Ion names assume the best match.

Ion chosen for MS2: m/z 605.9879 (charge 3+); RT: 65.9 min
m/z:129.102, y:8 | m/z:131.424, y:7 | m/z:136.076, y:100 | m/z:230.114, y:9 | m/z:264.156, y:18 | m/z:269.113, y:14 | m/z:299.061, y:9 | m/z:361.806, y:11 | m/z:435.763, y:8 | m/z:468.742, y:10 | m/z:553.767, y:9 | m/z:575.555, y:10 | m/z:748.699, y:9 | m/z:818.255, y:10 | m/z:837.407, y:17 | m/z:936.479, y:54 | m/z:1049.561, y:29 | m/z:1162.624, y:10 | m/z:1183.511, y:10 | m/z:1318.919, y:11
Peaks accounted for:
  269.113 y2 +YS
  837.407 b7
  936.479 b8 +V
  468.742 b8(2+)
  1049.561 b9 +I
  230.114 int(TQ)
  136.076 imm(Y)
Plausible peptides:
  LDEHTIQVIIGTQVYS, fairly high
Molecular formula: C81H130N20O27; Monoisotopic mass: 1814.9414 Da; Precursor mass error: +0.2 ppm; Intensity explained: 64%; Backbone bonds with an ion: 4 of 15; Neutral mass: 1814.942 Da

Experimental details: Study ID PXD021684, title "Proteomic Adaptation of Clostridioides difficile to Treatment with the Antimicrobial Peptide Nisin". Sample organism: Clostridioides difficile 630. The sample: strain: 630Δerm; genotype: wild type; material: cells; medium: brain heart infusion; treatment: none (control, before nisin); time: 0 min; extract: membrane fraction; method: Q Exactive, top10 DDA. The enzyme used for digestion was trypsin. For these spectra the fragmentation method was HCD.